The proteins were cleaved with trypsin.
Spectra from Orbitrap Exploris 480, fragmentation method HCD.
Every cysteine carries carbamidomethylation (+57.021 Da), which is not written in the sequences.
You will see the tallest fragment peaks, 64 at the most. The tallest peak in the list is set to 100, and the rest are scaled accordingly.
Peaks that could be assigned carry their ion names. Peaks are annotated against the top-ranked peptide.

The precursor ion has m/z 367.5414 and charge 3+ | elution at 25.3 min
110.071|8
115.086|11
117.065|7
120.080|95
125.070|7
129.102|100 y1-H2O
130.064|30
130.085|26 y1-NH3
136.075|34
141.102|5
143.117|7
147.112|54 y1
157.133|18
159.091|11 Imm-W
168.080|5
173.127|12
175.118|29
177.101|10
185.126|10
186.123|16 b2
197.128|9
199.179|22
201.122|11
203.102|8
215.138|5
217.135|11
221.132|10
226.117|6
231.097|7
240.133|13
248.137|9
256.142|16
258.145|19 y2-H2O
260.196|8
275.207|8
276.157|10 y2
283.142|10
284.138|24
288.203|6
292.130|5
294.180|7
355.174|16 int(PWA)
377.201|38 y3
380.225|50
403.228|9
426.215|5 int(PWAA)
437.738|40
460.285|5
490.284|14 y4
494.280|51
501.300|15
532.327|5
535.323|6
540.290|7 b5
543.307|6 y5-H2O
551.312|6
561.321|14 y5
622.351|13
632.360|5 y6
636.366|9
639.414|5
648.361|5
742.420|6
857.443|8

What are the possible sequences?
GKPWAALTEK (99%)

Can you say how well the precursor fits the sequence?
The m/z calculates to 367.5415, so the error is -0.2 ppm.

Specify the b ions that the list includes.
b2 and b5.